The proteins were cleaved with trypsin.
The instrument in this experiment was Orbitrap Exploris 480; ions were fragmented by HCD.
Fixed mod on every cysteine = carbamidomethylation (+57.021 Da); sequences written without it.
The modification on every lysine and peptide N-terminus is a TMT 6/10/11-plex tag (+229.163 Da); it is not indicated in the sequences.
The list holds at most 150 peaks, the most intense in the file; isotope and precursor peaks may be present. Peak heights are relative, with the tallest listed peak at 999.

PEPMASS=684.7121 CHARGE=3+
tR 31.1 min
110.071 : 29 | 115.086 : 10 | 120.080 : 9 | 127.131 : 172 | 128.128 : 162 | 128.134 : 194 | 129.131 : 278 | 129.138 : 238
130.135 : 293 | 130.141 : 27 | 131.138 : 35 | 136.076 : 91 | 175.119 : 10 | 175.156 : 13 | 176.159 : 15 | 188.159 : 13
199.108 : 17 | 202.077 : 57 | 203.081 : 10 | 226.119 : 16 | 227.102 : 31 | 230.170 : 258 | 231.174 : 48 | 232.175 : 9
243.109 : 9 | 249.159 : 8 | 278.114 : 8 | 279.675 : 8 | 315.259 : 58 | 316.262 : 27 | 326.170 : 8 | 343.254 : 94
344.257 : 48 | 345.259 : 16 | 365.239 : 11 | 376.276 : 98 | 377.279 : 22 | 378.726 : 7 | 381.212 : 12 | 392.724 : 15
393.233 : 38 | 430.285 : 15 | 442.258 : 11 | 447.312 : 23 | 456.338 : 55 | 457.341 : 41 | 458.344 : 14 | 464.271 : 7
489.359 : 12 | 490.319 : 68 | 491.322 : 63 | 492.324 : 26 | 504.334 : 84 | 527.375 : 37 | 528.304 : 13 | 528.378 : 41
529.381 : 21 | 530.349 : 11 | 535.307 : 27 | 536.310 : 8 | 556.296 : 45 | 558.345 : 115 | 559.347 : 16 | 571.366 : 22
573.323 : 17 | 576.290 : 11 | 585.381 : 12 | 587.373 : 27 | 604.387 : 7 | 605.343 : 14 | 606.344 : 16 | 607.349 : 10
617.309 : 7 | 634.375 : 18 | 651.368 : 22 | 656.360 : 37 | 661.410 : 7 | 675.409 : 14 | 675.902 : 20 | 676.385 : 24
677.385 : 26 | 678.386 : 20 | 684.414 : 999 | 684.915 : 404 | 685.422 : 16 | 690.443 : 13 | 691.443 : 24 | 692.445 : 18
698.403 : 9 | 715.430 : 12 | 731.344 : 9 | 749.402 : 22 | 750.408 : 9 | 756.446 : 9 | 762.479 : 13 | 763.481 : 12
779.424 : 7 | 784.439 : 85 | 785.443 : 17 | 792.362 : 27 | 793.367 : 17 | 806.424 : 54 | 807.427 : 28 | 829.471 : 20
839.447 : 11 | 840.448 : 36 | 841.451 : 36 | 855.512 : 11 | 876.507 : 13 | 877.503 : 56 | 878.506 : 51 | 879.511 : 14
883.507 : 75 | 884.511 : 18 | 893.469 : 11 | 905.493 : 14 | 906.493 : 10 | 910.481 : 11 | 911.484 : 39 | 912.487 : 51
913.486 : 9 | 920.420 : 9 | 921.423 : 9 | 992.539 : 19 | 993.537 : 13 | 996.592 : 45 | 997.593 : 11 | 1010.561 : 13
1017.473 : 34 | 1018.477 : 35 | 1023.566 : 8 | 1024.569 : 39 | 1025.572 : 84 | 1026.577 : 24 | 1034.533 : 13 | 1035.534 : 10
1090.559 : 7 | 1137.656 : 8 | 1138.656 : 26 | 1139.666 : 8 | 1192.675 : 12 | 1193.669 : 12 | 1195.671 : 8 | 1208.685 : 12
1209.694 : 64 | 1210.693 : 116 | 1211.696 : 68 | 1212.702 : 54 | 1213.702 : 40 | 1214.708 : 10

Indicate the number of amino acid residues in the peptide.
Residues: 14.

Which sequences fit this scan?
#1 SLQPEVLYNQM[Oxidation]GAK (confidence 98%)

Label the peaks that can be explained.
127.131 [reporter], 128.128 [reporter], 128.134 [reporter], 129.131 [reporter], 129.138 [reporter], 130.135 [reporter], 130.141 [reporter], 131.138 [reporter], 136.076 [Y immonium], 230.170 [tag ion], 231.174 [tag ion+i], 232.175 [tag ion+2i], 326.170 [int PEV], 376.276 [y1], 377.279 [y1+i], 430.285 [b2], 447.312 [y2], 504.334 [y3], 530.349 [a3], 558.345 [b3], 559.347 [b3+i], 587.373 [y4-CH4SO], 651.368 [y4], 715.430 [y5-CH4SO], 756.446 [a5], 779.424 [y5], 784.439 [b5], 785.443 [b5+i], 829.471 [y6-CH4SO], 855.512 [a6], 883.507 [b6], 884.511 [b6+i], 893.469 [y6], 992.539 [y7-CH4SO], 993.537 [y7-CH4SO+i], 996.592 [b7], 997.593 [b7+i]

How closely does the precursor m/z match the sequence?
The m/z should be 684.7115 in theory, so the error is +0.9 ppm.

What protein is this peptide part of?
PorT family protein (EU348_10875, A0A411DMS7, Chryseobacterium indologenes), residues 84 to 97.

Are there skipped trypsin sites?
Zero missed sites.

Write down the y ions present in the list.
y1, y2, y3, y4, y5 and y6.